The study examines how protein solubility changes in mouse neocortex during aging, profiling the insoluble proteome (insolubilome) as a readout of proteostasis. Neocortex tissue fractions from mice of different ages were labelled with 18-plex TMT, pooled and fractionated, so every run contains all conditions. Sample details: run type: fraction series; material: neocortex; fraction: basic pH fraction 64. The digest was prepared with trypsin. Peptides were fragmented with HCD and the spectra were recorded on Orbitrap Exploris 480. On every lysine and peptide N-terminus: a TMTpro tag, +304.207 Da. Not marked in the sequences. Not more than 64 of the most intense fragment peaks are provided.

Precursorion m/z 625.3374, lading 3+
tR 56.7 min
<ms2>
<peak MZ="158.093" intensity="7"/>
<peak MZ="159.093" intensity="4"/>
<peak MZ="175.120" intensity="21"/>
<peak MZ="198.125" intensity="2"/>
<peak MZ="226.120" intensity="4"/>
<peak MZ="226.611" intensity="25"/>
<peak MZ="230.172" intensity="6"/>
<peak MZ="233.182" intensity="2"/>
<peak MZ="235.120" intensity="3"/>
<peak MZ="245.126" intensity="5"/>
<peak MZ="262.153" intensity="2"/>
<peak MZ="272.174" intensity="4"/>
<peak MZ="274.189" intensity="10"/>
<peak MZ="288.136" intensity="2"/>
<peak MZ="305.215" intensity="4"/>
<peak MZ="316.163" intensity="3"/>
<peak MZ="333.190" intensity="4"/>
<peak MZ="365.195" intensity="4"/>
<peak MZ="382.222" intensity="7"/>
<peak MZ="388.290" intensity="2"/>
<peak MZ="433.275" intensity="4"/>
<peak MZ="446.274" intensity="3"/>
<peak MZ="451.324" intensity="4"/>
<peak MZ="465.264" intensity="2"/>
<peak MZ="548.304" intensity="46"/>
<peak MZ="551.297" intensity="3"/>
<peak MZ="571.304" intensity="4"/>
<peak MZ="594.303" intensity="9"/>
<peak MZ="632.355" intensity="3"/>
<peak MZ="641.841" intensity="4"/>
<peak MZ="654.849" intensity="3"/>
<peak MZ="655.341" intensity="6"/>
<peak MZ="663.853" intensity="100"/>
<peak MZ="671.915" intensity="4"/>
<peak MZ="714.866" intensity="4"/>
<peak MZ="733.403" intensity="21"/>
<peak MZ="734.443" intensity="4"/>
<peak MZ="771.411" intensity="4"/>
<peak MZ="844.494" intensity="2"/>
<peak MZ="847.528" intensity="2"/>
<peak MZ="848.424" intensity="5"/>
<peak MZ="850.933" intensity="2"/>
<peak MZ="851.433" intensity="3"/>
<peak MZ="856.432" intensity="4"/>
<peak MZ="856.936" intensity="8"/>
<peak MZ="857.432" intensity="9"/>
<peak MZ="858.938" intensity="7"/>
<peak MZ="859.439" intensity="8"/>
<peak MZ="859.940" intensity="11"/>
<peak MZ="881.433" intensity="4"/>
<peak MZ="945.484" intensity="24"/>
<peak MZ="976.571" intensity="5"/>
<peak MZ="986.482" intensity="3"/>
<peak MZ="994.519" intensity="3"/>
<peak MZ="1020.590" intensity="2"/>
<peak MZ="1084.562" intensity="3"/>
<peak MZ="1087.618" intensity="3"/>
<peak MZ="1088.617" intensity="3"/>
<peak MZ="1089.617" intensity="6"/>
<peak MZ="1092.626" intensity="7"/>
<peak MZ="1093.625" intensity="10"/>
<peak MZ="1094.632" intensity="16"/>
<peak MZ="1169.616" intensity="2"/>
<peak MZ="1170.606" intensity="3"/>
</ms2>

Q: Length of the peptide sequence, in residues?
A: Its length is 13 residues.

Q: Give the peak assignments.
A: 175.120 y1 +R, 262.153 y2 +S, 333.190 y3 +A, 446.274 y4 +L, 632.355 y5 +W, 733.403 y6 +T, 848.424 y7 +D, 945.484 y8 +P, 551.297 y9^2+ +R, 663.853 y11^2+ +PQ, 433.275 b1 +Q, 548.304 b2 +D, 465.264 b5^2+ +PQR, 571.304 b7^2+ +PD, 714.866 b9^2+ +TW, 771.411 b10^2+ +L, 158.093 y1-NH3, 245.126 y2-NH3, 316.163 y3-NH3, 1084.562 y9-NH3, 654.849 y11-H2O^2+, 655.341 y11-NH3^2+, 198.125 internal-PQ-CO, 226.120 internal-PQ, 288.136 internal-TW, 382.222 internal-PQR, 594.303 internal-PQRPD, 159.093 imm W, 305.215 cleaved tag

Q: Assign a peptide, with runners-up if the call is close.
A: QDPQRPDTWLASR (secure, 99%)

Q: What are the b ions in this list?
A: b1, b2, b5, b7, b9 and b10.

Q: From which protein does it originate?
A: E3 ubiquitin-protein ligase TM129 (Tmem129, Q8K304), residues 331 to 343.

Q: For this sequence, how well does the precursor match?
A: Theoretical m/z 625.3328; mass error +7.3 ppm.